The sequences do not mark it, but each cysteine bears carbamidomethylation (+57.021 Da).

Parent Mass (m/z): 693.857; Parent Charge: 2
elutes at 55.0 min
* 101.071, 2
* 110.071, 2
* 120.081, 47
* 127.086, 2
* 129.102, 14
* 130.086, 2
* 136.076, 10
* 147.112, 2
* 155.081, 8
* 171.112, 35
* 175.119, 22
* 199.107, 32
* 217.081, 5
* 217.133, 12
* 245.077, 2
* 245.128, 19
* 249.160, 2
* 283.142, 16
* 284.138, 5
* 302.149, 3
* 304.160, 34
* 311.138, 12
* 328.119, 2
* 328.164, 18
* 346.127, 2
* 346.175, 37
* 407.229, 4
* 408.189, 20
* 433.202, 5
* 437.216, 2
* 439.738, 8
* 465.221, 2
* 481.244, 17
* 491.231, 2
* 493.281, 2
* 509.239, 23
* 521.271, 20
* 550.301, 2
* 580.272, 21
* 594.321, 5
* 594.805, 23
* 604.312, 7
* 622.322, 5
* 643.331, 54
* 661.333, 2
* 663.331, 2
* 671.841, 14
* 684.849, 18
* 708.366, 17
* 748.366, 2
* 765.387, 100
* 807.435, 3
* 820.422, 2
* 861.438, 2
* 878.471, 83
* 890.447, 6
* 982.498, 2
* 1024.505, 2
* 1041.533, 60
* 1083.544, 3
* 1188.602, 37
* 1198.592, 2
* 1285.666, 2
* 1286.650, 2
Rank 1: TPFYLGKFEER
How sure: 99%
Close rivals: none
Mods: none; Molecular formula: C66H95N15O18; Calculated mass: 1385.6980 Da; Intensity explained: 89%; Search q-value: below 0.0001; Protein match: glutathione transferase (100116992, K7J2N2); Residues: 125-135; Observed mass: 1385.699 Da; Residues whose order the peaks leave open: none
Peak assignments: [(175.119, "y1+"), (304.160, "y2+"), (433.202, "y3+"), (580.272, "y4+"), (708.366, "y5+"), (765.387, "y6+"), (878.471, "y7+"), (439.738, "y7++"), (1041.533, "y8+"), (521.271, "y8++"), (1188.602, "y9+"), (594.805, "y9++"), (643.331, "y10++"), (199.107, "b2+"), (346.175, "b3+"), (509.239, "b4+"), (622.322, "b5+"), (807.435, "b7+"), (1083.544, "b9+"), (748.366, "y6-NH3+"), (861.438, "y7-NH3+"), (1024.505, "y8-NH3+"), (328.164, "b3-H2O+"), (491.231, "b4-H2O+"), (604.312, "b5-H2O+"), (661.333, "b6-H2O+"), (171.112, "a2+"), (481.244, "a4+"), (684.849, "p-H2O++"), (217.133, "int. PF-CO"), (245.128, "int. PF"), (283.142, "int. FY-CO"), (311.138, "int. FY"), (408.189, "int. PFY"), (120.081, "immonium F"), (136.076, "immonium Y")]

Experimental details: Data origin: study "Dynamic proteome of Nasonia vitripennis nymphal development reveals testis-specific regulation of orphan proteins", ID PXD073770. The sample derives from Nasonia vitripennis. Peptides were produced with trypsin as the protease. Run on Q Exactive HF.